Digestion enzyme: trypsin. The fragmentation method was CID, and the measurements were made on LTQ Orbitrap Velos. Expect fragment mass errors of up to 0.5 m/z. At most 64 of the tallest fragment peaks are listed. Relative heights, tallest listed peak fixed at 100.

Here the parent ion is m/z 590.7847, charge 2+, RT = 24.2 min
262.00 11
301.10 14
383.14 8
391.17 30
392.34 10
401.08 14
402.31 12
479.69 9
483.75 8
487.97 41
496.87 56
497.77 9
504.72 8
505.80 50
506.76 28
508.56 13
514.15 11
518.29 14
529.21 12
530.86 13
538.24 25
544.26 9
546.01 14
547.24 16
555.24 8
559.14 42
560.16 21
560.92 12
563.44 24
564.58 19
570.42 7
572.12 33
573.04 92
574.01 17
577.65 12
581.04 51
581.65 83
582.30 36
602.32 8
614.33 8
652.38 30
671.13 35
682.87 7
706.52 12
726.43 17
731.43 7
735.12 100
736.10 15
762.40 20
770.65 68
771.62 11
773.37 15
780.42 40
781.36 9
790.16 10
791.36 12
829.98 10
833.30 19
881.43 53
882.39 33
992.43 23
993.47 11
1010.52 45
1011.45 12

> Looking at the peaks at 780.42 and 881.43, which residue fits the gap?
gap=101.01; residue=threonine (T); residue mass=101.05

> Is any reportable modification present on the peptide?
Nope.

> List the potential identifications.
AVETQNFESR
Match confidence: almost certain

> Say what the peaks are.
581.65 p-H2O^2; 881.43 y7; 505.80 y8^2; 1010.52 y8; 780.42 y6; 882.39 y7+i; 652.38 y5; 391.17 y3; 538.24 y4; 992.43 y8-H2O; 762.40 y6-H2O or a7; 773.37 b7-NH3; 1011.45 y8+i; 529.21 b5; 392.34 y3+i; 781.36 y6+i; 383.14 b4-H2O